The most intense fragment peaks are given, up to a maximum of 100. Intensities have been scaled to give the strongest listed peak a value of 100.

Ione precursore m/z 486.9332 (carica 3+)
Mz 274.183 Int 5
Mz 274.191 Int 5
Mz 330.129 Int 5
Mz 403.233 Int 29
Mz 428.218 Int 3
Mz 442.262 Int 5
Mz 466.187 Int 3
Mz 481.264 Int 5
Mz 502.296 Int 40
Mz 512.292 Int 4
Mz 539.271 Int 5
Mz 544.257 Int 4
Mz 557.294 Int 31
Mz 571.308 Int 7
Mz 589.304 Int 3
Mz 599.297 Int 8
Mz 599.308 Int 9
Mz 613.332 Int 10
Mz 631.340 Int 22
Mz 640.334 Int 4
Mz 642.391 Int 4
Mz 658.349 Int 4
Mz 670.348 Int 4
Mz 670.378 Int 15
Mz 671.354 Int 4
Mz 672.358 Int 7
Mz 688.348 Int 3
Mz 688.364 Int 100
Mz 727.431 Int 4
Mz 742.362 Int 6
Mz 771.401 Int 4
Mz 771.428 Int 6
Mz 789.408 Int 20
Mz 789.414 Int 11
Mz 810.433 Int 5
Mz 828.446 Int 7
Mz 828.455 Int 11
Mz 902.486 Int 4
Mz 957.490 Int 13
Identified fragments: 274.191 -> y2+; 330.129 -> internal-VDD; 403.233 -> y3+; 442.262 -> b4+; 481.264 -> p-NH3+++; 502.296 -> y4+; 557.294 -> b5+; 613.332 -> y5-H2O+; 631.340 -> y5+; 670.348 -> y6-H2O+; 670.378 -> b6+; 671.354 -> y12-H2O++; 688.364 -> y6+; 771.401 -> y7-H2O+; 771.428 -> b7+; 789.408 -> y7+; 810.433 -> b8-H2O+; 828.446 -> b8+; 902.486 -> y8+; 957.490 -> b9+
Candidates, best first:
#1 VKVDDLTGEVEVR: 99%
Theoretical neutral mass: 1457.7726 Da | Error: +3.6 ppm | Explained intensity: 76% | Observed mass: 1457.778 Da | Residues the ladder does not order: V1-D4, V12-R13

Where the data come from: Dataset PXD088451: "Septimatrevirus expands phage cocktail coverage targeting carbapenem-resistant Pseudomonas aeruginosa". Cleaved with trypsin. Spectrometer: timsTOF HT.